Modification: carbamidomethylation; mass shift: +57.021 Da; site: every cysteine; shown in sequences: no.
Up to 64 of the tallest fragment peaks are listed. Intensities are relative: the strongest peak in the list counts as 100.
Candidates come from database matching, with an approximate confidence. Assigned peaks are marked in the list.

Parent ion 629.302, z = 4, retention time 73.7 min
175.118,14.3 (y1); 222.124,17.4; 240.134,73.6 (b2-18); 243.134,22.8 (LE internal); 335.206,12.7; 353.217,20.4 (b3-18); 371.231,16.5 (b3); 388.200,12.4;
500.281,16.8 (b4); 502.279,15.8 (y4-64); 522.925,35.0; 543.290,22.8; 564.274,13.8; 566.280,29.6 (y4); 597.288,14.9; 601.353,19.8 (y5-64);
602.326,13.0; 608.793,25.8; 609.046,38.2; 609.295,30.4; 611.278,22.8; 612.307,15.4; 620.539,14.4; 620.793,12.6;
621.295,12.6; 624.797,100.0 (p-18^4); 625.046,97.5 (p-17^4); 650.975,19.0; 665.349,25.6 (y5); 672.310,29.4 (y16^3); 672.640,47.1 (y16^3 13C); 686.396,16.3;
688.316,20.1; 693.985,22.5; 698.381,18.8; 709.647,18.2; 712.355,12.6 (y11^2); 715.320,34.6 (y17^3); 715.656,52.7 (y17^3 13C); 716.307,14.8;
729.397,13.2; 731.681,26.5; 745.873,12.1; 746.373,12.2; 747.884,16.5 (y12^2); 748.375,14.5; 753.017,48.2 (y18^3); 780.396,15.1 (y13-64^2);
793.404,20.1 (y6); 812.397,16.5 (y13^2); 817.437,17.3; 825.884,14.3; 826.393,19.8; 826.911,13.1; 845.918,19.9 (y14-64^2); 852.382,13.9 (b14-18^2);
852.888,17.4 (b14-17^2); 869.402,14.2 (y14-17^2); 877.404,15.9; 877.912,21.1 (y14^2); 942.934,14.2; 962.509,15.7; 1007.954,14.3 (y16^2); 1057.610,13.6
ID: EKLEMEMEAARHEHQVM[Oxidation]LMR
Conf.: tentative, 50%
Lower-ranked matches: EKLEMEMEAARHEHQVMLM[Oxidation]R (tentative, 45%)
Protein: Non-POU domain-containing octamer-binding protein (NONO, Q15233)
Protein's organism: Homo sapiens
Neutral mass: 2513.179 Da

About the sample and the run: The sample was prepared from Homo sapiens. Sample conditions: strain: HEK293T; material: cells. Enzyme: trypsin. The fragmentation method was HCD.